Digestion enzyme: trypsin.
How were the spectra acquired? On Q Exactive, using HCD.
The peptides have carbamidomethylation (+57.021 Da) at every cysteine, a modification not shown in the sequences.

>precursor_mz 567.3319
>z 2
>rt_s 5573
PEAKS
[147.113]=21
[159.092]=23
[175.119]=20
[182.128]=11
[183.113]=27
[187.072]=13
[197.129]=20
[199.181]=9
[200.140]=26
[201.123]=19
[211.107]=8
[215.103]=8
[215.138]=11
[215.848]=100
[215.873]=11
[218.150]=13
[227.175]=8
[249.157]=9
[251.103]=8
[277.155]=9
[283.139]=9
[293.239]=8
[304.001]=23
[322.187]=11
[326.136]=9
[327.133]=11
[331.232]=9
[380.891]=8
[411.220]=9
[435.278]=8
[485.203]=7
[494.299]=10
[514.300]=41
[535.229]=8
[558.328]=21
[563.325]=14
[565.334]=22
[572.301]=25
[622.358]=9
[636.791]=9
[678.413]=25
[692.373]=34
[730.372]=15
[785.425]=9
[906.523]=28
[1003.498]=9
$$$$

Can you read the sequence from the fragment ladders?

Precursor at m/z 567.3319 and 2+, hence neutral mass 1132.649 Da.

Here is the y series, read from the C-terminus and starting from water plus a proton (19.018):
y1 147.113: +128.095 = K
y2 218.150: +71.037 = A
y3 331.232: +113.082 = L/I
y4 494.299: +163.067 = Y
y5 565.334: +71.035 = A
y6 678.413: +113.079 = L/I
y8 906.523: +228.110 = maybe D + L/I, or E + V, or M + P; order not shown
Remainder from the last y ion to MH+: 227.13 = maybe A + R, or L/I + N, or Q + V; order not shown

So far the sequence reads <gap 227.13><gap 228.110>LAYLAK, with masses in place of the unread parts. Any L could be I.

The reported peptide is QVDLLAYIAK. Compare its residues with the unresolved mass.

227.13 = QV (calculated 227.127)
228.110 = DL (calculated 228.111)
Its calculated mass is 1132.649 Da, and the precursor gives 1132.649.

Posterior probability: 99%
Assigned peaks: 147.113 is y1 | 218.150 is y2 | 331.232 is y3 | 494.299 is y4 | 565.334 is y5 | 678.413 is y6 | 906.523 is y8 | 201.123 is y2-NH3 | 211.107 is b2-NH3 | 326.136 is b3-NH3 | 622.358 is b6-H2O | 785.425 is b7-H2O | 200.140 is a2 | 558.328 is parent-H2O++